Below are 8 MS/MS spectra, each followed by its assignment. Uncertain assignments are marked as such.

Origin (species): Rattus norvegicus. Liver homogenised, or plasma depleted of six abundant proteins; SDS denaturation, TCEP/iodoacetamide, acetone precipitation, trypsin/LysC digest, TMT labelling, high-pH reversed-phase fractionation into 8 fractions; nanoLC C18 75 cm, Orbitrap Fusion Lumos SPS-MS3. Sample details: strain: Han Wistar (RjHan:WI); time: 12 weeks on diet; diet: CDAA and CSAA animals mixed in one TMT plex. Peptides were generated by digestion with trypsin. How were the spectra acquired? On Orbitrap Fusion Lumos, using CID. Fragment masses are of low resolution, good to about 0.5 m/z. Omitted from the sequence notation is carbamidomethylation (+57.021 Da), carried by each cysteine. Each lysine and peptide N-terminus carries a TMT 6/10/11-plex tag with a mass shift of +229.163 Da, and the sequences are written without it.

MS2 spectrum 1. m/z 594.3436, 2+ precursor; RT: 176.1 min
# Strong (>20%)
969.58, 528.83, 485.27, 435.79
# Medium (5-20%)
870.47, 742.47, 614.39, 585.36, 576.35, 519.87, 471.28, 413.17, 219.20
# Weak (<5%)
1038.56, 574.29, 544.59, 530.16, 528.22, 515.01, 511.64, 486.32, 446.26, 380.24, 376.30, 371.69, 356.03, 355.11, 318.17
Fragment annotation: y2 +SL at 219.20; y3 +V at 318.17; y4 +Q at 446.26; y5 +Q at 574.29; b4 at 614.39; b5 +Q at 742.47; b6 +Q at 870.47; b7 +V at 969.58; b8-H2O at 1038.56; parent-H2O 2+ at 585.36
Likeliest peptide: GIDVQQVSL
Est. probability: 0.99
Runners-up: nothing close
Monoisotopic mass: 1186.6760 Da | Neutral mass: 1186.673 Da | Termini: one end was not made by the enzyme | Residues whose order the peaks leave open: G1-V4, S8-L9

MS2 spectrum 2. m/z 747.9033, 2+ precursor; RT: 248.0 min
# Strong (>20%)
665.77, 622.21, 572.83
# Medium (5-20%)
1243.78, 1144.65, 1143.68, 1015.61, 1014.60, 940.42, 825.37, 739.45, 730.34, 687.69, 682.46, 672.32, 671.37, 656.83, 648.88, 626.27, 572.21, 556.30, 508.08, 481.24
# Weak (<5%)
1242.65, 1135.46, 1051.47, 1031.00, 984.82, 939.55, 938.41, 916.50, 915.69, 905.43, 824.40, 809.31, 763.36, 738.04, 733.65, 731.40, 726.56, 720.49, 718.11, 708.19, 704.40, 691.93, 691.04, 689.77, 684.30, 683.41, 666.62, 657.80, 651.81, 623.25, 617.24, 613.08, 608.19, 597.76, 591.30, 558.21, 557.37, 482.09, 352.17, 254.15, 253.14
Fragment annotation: y2 +SF at 253.14; y3 +V at 352.17; y4 +E at 481.24; y7 +PFV at 824.40; b3 +NLV at 556.30; b4 +D at 671.37; b7 +PFV at 1014.60; b8 +E at 1143.68; b9 +V at 1242.65; b3 isotope at 557.37
Likeliest peptide: NLVDPFVEVSF
Est. probability: 0.85
Runners-up: nothing close
Monoisotopic mass: 1493.7969 Da | Neutral mass: 1493.792 Da | Termini: one end was not made by the enzyme | Residues whose order the peaks leave open: N1-V3, P5-V7, S10-F11

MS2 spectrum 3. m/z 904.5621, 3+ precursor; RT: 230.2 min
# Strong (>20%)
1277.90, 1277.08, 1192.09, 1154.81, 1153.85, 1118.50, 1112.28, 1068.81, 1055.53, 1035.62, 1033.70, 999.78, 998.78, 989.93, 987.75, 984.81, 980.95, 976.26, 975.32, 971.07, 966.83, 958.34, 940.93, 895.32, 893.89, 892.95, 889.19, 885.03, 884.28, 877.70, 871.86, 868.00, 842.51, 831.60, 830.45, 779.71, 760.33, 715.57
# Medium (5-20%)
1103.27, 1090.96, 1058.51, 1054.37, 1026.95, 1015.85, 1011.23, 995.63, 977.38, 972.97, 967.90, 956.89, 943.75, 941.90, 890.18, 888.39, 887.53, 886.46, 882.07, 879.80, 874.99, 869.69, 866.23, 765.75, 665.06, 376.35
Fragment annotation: y1 +K at 376.35; y4 +ILL at 715.57; y5 +D at 830.45; y6 +L at 943.75; y8 +PI at 1153.85; y13 2+ at 976.26; y15 2+ +AN at 1068.81; y16 2+ +V at 1118.50; y17 2+ +F at 1192.09; b5 at 760.33; b8 2+ +PNK at 665.06; b10 2+ +TQ at 779.71; b12 2+ +PI at 884.28; b14 2+ +LD at 998.78; b15 2+ +I at 1055.53; y8 isotope at 1154.81
Likeliest peptide: VFVANPNKTQPILDILLK as its M+1 isotope
Est. probability: 0.40
Runners-up: VFVANPN[Deamidated]KTQPILDILLK, 0.20; VFVANPNKTQ[Deamidated]PILDILLK, 0.15; VFVAN[Deamidated]PNKTQPILDILLK, 0.15
Neutral mass: 2710.664 Da (M+1 peak)

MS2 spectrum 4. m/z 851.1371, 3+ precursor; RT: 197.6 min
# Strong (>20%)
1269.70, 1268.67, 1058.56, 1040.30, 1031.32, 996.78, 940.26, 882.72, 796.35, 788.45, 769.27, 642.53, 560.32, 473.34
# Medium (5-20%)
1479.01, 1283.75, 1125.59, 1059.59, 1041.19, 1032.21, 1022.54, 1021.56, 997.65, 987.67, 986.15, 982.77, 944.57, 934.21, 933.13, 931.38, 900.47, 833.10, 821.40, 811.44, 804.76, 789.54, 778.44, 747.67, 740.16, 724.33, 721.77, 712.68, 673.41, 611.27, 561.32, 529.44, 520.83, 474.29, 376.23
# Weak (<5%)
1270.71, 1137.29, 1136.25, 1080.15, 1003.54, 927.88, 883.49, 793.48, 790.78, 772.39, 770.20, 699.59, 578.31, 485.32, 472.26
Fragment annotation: y1 +K at 376.23; y2 +P at 473.34; y3 +S at 560.32; y4 +I at 673.41; y5 +D at 788.45; y7 +GV at 944.57; y10 +PLE at 1283.75; y10 2+ at 642.53; y12 2+ +PL at 747.67; b3 +VAE at 529.44; b6 +N[Deamidated]GA at 772.39; b7 +Q at 900.47; b9 +SA at 1058.56; b10 2+ +P at 578.31; b11 +L at 1268.67; b14 2+ +PLE at 804.76; b15 2+ +G at 833.10; b16 2+ +V at 882.72; b17 2+ +D at 940.26; b18 2+ +I at 996.78; b19 2+ +S at 1040.30; b19-H2O 2+ at 1031.32; b18-H2O 2+ or b8 at 987.67; y2 isotope at 474.29; y3 isotope at 561.32; y5 isotope at 789.54; b9 isotope at 1059.59; b11 isotope at 1269.70
Likeliest peptide: VAEN[Deamidated]GAQSAPLPLEGVDISPK
Est. probability: 0.98
Runners-up: nothing close
Monoisotopic mass: 2550.3947 Da | Neutral mass: 2550.389 Da | Residues whose order the peaks leave open: V1-E3, N4-A6, S8-A9, P12-E14

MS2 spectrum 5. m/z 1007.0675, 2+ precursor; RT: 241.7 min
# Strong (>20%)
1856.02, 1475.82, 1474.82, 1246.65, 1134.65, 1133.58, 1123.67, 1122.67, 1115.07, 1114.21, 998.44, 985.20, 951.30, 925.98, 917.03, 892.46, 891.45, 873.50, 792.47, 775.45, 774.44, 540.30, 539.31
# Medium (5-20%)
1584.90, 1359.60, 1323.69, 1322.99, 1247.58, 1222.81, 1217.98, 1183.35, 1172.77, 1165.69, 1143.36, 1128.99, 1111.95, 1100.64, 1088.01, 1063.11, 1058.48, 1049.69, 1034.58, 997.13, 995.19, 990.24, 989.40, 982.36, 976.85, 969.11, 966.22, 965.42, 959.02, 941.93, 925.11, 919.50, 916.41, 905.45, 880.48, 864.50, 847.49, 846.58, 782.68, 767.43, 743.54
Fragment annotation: y2 +KY at 539.31; y4 +LD at 767.43; y5 +L at 880.48; y7 +LE at 1122.67; b6 at 891.45; b8 +LE at 1133.58; b9 +L at 1246.65; b10 +L at 1359.60; b11 +D at 1474.82; b5-H2O at 774.44; b6-H2O at 873.50; b5 or y11 2+ at 792.47; parent-H2O 2+ at 998.44; y2 isotope at 540.30; b9 isotope at 1247.58
Likeliest peptide: SICTTVLELLDKY
Est. probability: 0.99
Runners-up: nothing close
Monoisotopic mass: 2012.1270 Da | Neutral mass: 2012.120 Da | Termini: one end was not made by the enzyme | Residues whose order the peaks leave open: S1-V6, L7-E8, K12-Y13

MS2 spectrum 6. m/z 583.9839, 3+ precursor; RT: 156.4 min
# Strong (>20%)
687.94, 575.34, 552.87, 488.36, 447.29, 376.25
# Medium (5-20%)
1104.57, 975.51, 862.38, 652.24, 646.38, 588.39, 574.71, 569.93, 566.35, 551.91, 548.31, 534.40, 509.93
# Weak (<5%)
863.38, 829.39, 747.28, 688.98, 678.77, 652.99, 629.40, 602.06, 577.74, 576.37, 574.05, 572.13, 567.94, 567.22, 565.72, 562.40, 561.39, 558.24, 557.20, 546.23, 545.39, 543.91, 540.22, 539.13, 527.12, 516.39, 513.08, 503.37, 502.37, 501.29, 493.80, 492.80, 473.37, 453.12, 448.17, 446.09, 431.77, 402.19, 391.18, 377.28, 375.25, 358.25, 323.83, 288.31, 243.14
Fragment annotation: y1 +K at 376.25; y2 +A at 447.29; y3 +Q at 575.34; y4 +A at 646.38; b3 +SAD at 503.37; b5 +PF at 747.28; b6 +D at 862.38; b6 2+ at 431.77; b7 +L at 975.51; b7 2+ at 488.36; b8 +E at 1104.57; b8 2+ at 552.87; b9 2+ +A at 588.39; b10 2+ +Q at 652.24; b11 2+ +A at 687.94; y1-H2O at 358.25; y4-NH3 at 629.40; y1 isotope at 377.28; y2 isotope at 448.17; y3 isotope at 576.37; b6 isotope at 863.38
Likeliest peptide: SADPFDLEAQAK
Est. probability: 0.99
Runners-up: nothing close
Monoisotopic mass: 1748.9351 Da | Neutral mass: 1748.930 Da | Termini: one end was not made by the enzyme | Residues whose order the peaks leave open: S1-D3, P4-F5

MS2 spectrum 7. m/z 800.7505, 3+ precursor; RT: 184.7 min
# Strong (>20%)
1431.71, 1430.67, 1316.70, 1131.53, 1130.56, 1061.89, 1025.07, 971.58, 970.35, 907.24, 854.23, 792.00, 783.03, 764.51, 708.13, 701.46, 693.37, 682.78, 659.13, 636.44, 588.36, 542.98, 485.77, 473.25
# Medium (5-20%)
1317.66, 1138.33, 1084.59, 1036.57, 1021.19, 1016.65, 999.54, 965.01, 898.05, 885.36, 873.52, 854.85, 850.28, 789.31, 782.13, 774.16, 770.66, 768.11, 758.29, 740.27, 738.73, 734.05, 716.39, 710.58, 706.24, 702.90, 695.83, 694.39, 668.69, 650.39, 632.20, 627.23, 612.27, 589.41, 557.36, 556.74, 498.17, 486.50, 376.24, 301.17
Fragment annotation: y1 +K at 376.24; y2 +P at 473.25; y3 +D at 588.36; y4 +I at 701.46; y6 +DG at 873.52; y7 +P at 970.35; y7 2+ at 485.77; y8 +N at 1084.59; y8 2+ at 542.98; y18 2+ at 1036.57; b10 at 1130.56; b11 +W at 1316.70; b11 2+ at 659.13; b12 +N at 1430.67; b16 2+ at 907.24; b10-H2O 2+ at 556.74; b16-H2O 2+ at 898.05; a1 at 301.17; b6 or y5 at 758.29; y12 2+ or b13 2+ at 764.51; y3 isotope at 589.41; b10 isotope at 1131.53; b11 isotope at 1317.66; b12 isotope at 1431.71
Likeliest peptide: VGVGESDGSIWNPDGIDPK
Est. probability: 0.99
Runners-up: nothing close
Monoisotopic mass: 2399.2374 Da | Neutral mass: 2399.230 Da | Termini: one end was not made by the enzyme | Residues whose order the peaks leave open: G2-I10, D14-G15

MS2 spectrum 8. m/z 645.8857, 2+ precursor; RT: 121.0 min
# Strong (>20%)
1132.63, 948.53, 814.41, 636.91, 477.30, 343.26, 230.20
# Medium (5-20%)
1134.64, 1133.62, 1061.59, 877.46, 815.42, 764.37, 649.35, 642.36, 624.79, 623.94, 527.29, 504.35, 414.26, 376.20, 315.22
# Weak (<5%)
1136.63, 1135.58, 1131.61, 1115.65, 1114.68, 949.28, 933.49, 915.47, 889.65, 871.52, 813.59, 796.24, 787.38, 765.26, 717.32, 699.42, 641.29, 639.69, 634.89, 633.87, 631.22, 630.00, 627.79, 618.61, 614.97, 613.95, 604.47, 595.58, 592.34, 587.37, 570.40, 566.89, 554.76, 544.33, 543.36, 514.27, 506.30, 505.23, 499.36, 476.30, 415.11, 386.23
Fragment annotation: y1 +K at 376.20; y2 +T at 477.30; y3 +D at 592.34; y4 +G at 649.35; y5 +D at 764.37; y6 +L at 877.46; y7 +A at 948.53; b1 +I at 343.26; b2 +A at 414.26; b3 +L at 527.29; b4 +D at 642.36; b5 +G at 699.42; b6 +D at 814.41; b7 +T at 915.47; a1 at 315.22; a2 at 386.23; a3 at 499.36; parent-H2O 2+ at 636.91; b2 isotope at 415.11; y5 isotope at 765.26; b6 isotope at 815.42
Likeliest peptide: IALDGDTK
Est. probability: 0.99
Runners-up: nothing close
Monoisotopic mass: 1289.7597 Da | Neutral mass: 1289.757 Da | Termini: one end was not made by the enzyme | Residues whose order the peaks leave open: none